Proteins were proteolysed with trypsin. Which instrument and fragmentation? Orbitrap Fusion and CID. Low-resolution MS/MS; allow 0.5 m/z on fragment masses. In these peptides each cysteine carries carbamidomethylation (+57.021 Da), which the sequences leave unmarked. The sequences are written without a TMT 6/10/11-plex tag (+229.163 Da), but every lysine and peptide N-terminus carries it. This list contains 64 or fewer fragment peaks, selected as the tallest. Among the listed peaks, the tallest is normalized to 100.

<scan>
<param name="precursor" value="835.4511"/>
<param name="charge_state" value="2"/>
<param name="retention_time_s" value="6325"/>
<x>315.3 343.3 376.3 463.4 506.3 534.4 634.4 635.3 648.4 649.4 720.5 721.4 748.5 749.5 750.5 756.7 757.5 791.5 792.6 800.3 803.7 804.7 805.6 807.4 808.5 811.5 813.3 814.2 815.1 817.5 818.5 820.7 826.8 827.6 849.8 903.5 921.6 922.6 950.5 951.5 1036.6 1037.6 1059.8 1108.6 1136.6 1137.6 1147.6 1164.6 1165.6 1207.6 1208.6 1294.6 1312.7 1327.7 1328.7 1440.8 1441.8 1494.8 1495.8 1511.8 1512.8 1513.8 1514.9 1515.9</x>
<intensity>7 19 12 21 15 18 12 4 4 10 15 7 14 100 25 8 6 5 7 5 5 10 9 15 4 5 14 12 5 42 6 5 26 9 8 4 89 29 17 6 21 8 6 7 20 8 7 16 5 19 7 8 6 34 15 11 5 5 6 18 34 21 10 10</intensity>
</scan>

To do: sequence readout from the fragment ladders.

Taking the precursor at m/z 835.4511 with its charge of 2+, we get a neutral mass of 1668.888 Da.

Stepping through the y ions from the C-terminus, beginning from water plus a proton (19.018):
y1 376.3: +357.3 = K(+229.16)
y2 463.4: +87.1 = S
y3 534.4: +71.0 = A
y4 720.5: +186.1 = W
y6 921.6: +201.1 = a gap that could be N + S
y7 1036.6: +115.0 = D
y8 1164.6: +128.0 = Q
y9 1327.7: +163.1 = Y
Taking the last y ion from MH+ leaves 342.2 = L/I with the terminal +229.16

From the N-terminus, the b series, with one proton (1.007) as its origin:
b1 343.3: +342.3 = L/I with the terminal +229.16
b2 506.3: +163.0 = Y
b3 634.4: +128.1 = Q
b4 749.5: +115.1 = D
b6 950.5: +201.0 = a gap that could be N + S
b7 1136.6: +186.1 = W
b8 1207.6: +71.0 = A
b9 1294.6: +87.0 = S
Between the last b ion and the whole peptide (MH+ - H2O): 357.3 = K(+229.16)

The steps fix LYQD<201.0>WASK, where a mass stands for residues that they leave open. Each L may be isoleucine.

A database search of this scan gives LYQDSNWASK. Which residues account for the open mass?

201.0: SN, 201.075 by calculation
The peptide's calculated mass is 1668.888 Da.

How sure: very high
Fragment annotation:
  315.3 a1
  343.3 b1
  376.3 y1
  463.4 y2
  506.3 b2
  534.4 y3
  634.4 b3
  635.3 b3 isotope
  720.5 y4
  749.5 b4
  750.5 b4 isotope
  817.5 y5-NH3
  826.8 precursor-H2O^2+
  903.5 y6-H2O
  921.6 y6
  922.6 y6 isotope
  950.5 b6
  951.5 b6 isotope
  1036.6 y7
  1037.6 y7 isotope
  1108.6 a7
  1136.6 b7
  1137.6 b7 isotope
  1147.6 y8-NH3
  1164.6 y8
  1165.6 y8 isotope
  1207.6 b8
  1208.6 b8 isotope
  1294.6 b9
  1327.7 y9
  1328.7 y9 isotope